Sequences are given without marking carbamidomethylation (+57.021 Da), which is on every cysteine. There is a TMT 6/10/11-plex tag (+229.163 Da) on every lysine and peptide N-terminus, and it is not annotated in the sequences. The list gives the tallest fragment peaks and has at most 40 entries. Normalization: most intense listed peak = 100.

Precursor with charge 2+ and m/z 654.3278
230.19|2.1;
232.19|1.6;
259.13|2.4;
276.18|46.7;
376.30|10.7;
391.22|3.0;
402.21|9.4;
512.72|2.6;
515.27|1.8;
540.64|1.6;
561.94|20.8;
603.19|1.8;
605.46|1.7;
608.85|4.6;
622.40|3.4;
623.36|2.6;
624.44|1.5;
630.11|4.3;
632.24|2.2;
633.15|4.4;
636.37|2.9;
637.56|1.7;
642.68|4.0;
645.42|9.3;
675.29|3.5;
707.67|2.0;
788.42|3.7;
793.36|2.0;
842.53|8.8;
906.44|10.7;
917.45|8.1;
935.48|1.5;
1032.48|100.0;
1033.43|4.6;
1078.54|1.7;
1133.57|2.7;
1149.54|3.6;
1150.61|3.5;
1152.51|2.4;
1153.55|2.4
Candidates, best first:
- GDLCLEDTR	0.99
Elemental formula: C50[13C]4H91N14[15N]O20S; Monoisotopic mass: 1306.6390 Da; Explained intensity: 66%; Backbone bonds with an ion: 7 of 8; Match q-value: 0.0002; Protein: High affinity 3',5'-cyclic-AMP phosphodiesterase 7A (PDE7A, Q13946); Location: 340-348; Species: Homo sapiens; Measured neutral mass: 1306.641 Da; Residues the ladder does not order: G1-D2
Fragment matches: y2+ (276.18); y3+ (391.22); b2+ (402.21); b3+ (515.27); parent-H2O++ (645.42); b4+ (675.29); b5+ (788.42); y7+ (906.44); b6+ (917.45); b7+ (1032.48); b7+ isotope (1033.43); b8+ (1133.57)

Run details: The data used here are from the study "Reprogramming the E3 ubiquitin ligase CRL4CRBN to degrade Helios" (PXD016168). The origin of the sample is Homo sapiens. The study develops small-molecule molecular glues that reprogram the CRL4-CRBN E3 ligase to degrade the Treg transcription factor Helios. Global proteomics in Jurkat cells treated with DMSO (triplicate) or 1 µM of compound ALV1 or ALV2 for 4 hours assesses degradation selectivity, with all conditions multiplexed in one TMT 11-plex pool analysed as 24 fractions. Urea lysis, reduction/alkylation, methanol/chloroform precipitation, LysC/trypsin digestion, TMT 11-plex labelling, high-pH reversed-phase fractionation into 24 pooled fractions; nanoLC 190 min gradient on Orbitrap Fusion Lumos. Sample details: run type: fraction series; strain: Jurkat; material: cells; health: T-cell acute lymphoblastic leukemia cell line; time: 4 hours; tmt channels: vehicle (DMSO) x3, ALV1 1 µM, ALV2 1 µM; fraction: 4. Cleaved with trypsin. Precursors were fragmented using CID; instrument: Orbitrap Fusion Lumos. Fragment m/z values are accurate only to about 0.5.